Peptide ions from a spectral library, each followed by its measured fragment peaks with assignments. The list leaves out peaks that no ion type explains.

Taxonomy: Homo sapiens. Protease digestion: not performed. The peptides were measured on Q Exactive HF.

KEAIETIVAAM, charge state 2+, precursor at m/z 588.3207
84.082	12	K-NH3 immonium
86.097	35	L/I immonium
102.056	4	E immonium
104.053	16	M immonium
143.082	13	internal AA
150.058	89	y1
171.113	4	internal VA
221.096	44	y2
344.181	4	internal IET
384.218	16	b7-H2O^2+
654.340	6	b6-H2O
672.355	34	b6
767.428	11	b7-H2O
785.439	100	b7
866.498	6	b8-H2O
884.511	55	b8
955.545	40	b9
Certainty: secure

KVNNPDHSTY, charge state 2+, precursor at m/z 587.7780
84.082	66	K-NH3 immonium
101.108	5	a1
110.072	80	H immonium
136.076	5	Y immonium
182.082	28	y1
211.145	4	b2-NH3
228.171	4	b2
265.118	4	y2-H2O
283.130	36	y2
394.690	4	b7-NH3^2+
437.179	4	internal PDHS
439.230	14	b4-NH3
446.713	27	b8^2+
456.257	6	b4
507.220	7	y4
668.338	53	b6
701.287	7	y6-H2O
719.297	30	y6
777.402	4	a7
805.394	100	b7
833.345	5	y7
874.415	29	b8-H2O
929.375	6	y8-H2O
947.387	28	y8
975.456	54	b9-H2O
1046.448	9	y9
Certainty: secure

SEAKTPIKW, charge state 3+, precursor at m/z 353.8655
74.061	13	T immonium
84.045	10	E-H2O immonium
84.082	40	K-NH3 immonium
86.097	100	L/I immonium
159.092	27	W immonium
189.087	70	a2
205.098	17	y1
217.082	25	b2
272.169	23	y4^2+
301.187	5	internal AKT
312.193	5	internal TPI
333.192	52	y2
339.240	17	internal PIK
446.278	8	y3
486.784	5	y8^2+
543.329	38	y4
644.379	16	y5
825.497	10	y7-H2O
Certainty: secure

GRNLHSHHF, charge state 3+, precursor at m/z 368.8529
86.097	8	L/I immonium
110.072	100	H immonium
120.081	41	F immonium
156.077	8	b3-NH3^2+
166.086	9	y1
197.103	6	b2-NH3
214.130	2	b2
225.098	3	internal HS
247.131	2	internal HH-CO
275.125	2	internal HH
285.134	2	y2-H2O
300.179	2	a3
303.146	17	y2
324.173	1	b6-H2O^2+
328.172	12	b3
344.147	4	internal HSH-H2O
362.156	4	internal HSH
413.262	12	a4
441.257	9	b4
527.236	3	y4
550.323	38	a5
578.315	8	b5
637.353	2	a6
647.338	5	b6-H2O
665.347	8	b6
774.412	2	a7
784.397	3	b7-H2O
802.405	20	b7
Certainty: secure

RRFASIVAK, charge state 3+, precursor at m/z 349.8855
84.082	68	K-NH3 immonium
86.097	46	L/I immonium
120.081	2	F immonium
129.103	48	y1-H2O
130.087	38	y1-NH3
147.113	26	y1
157.108	3	b2^2+
200.140	2	y2-H2O
201.124	19	y2-NH3
218.150	10	y2
357.709	3	b6-NH3^2+
601.320	4	b5-NH3
618.347	40	b5
703.436	100	a6
714.403	5	b6-NH3
731.428	88	b6
802.504	78	a7
830.500	78	b7
901.536	26	b8
1047.643	48	p
Certainty: secure